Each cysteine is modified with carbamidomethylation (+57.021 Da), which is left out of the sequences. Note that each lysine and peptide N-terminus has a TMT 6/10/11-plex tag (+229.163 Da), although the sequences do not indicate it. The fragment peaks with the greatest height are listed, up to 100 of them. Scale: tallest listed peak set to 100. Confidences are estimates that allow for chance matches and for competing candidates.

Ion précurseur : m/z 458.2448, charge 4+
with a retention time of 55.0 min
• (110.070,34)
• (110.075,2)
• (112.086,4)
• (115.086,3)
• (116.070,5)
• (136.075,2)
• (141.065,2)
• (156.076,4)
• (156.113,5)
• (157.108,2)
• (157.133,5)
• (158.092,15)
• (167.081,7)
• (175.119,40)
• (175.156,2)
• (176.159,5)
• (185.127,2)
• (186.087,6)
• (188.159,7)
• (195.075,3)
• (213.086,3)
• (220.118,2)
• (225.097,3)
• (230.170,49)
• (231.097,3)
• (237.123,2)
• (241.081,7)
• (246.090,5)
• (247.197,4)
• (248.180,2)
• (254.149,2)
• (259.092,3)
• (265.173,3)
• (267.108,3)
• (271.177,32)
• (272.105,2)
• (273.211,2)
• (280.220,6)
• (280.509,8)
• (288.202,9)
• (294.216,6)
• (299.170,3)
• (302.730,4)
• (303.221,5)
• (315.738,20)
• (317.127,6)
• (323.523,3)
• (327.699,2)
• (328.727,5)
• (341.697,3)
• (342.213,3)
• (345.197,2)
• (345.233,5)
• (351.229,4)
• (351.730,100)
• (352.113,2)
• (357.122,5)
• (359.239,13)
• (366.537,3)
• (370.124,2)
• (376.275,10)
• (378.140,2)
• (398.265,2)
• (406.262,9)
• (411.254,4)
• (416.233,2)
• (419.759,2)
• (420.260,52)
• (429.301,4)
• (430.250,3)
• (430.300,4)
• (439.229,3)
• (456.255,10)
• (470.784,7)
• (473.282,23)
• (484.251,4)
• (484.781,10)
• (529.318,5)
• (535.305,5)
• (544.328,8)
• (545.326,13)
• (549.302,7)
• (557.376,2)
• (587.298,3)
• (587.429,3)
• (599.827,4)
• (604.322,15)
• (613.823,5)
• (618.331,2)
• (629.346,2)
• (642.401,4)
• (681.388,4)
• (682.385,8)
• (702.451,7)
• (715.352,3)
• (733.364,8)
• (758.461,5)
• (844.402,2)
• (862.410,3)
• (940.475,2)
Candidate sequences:
1. KN(+0.98)HEEEMNALR (confident, 99%)
Modified residues: deamidation on N2 | Molecular formula: C71[13C]8H130N20[15N]2O25S | Calculated mass: 1828.9507 Da | Error: -0.3 ppm | Share of listed intensity explained: 67% | Bonds covered: 10 of 10 | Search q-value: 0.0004
Peak labels:
mz,ion
351.730,b2^2
420.260,b3^2
230.170,intact tag
175.119,y1
110.070,imm. H
271.177,y2-NH3
473.282,y4
604.322,y5
158.092,y1-NH3
359.239,y3
484.781,b4^2
456.255,y4-NH3
288.202,y2
280.509,b3^3
733.364,y6
702.451,b2
241.081,int. EE-H2O
549.302,b5^2
186.087,int. NA
317.127,int. MNA
294.216,b1^2
613.823,b6^2
157.133,int. AL-CO
246.090,int. MN
411.254,b3-H2O^2
112.086,imm. R-NH3
267.108,int. HE
259.092,int. EE
715.352,y6-H2O
862.410,y7
587.298,y5-NH3
342.213,y3-NH3
587.429,b1
366.537,b5^3
231.097,int. EE-CO
323.523,b4^3
299.170,int. NAL
157.108,y1-H2O
844.402,y7-H2O
185.127,int. AL

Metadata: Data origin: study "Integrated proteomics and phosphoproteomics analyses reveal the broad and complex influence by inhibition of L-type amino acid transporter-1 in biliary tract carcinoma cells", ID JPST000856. The sample was sourced from Homo sapiens. The sample: strain: KKU-213; material: biliary tract cancer cells; extract: whole proteome. Protein cleavage by trypsin. Spectra from Q Exactive.